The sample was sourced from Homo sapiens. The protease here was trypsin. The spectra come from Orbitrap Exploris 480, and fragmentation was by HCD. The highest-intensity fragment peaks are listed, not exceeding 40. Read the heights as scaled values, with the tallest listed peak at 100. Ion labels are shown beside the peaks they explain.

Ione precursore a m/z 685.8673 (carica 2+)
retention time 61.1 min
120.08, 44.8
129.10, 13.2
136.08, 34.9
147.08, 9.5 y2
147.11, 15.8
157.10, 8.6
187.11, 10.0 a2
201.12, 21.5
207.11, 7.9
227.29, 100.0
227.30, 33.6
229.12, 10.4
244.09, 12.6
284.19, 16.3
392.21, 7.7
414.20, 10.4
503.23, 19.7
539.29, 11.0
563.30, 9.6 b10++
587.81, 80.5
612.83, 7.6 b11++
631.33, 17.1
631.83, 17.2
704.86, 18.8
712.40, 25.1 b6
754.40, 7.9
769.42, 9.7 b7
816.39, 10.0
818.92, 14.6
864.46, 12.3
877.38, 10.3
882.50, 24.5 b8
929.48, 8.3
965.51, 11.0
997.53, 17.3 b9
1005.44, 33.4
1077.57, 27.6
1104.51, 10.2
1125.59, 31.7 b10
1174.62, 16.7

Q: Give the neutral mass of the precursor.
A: 1369.720 Da, found by subtracting 1.00728 from the m/z and multiplying the difference by 2.

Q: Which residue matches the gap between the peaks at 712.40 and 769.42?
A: The observed gap, 57.02, agrees with the residue mass of glycine (G), 57.02.

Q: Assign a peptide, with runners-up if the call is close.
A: DVDRIIGLDQVAG
Confidence: 99%

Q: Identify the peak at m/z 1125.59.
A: m/z 1125.59, ion b10, the first 10 residues (DVDRIIGLDQ), charge 1+.

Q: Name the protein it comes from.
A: Myosin-9 (MYH9, P35579), residues 614 to 626.

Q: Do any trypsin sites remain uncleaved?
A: 1 in total, after R4.